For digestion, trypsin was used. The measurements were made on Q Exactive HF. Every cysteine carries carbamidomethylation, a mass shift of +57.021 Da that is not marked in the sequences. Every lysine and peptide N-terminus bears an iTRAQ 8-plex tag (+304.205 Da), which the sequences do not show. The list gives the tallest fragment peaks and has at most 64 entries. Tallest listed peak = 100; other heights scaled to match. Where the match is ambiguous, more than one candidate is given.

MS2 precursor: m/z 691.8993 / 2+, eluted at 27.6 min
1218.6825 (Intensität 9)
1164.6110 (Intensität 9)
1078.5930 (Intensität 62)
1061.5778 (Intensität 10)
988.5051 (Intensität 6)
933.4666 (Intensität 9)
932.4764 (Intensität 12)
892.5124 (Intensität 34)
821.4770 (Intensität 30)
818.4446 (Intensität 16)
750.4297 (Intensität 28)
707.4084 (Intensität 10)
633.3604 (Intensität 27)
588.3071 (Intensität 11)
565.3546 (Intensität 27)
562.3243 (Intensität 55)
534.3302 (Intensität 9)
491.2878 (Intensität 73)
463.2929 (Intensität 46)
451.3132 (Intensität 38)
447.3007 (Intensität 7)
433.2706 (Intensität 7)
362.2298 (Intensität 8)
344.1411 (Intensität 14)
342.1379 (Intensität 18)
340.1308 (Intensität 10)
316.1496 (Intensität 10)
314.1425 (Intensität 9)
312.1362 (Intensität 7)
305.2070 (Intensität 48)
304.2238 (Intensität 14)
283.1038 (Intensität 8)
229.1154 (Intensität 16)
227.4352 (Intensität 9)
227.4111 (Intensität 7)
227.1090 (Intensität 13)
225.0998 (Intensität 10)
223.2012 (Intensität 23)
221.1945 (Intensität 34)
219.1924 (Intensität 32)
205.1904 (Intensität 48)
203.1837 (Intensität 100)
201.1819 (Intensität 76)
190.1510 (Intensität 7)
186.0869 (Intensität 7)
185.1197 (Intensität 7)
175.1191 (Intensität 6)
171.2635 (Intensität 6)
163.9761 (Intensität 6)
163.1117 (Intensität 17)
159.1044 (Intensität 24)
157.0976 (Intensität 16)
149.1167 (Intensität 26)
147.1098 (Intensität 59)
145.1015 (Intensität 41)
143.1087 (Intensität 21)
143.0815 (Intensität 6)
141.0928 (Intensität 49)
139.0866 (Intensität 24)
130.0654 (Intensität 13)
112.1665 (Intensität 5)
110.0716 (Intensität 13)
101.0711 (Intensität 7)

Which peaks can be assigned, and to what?
451.31 y1, 565.35 y2, 750.43 y4, 821.48 y5, 892.51 y6, 491.29 b1, 562.32 b2, 633.36 b3, 818.44 b5, 932.48 b6, 463.29 a1, 534.33 a2, 101.07 Q immonium

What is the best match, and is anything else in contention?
{"WAAGQNK": "95%"}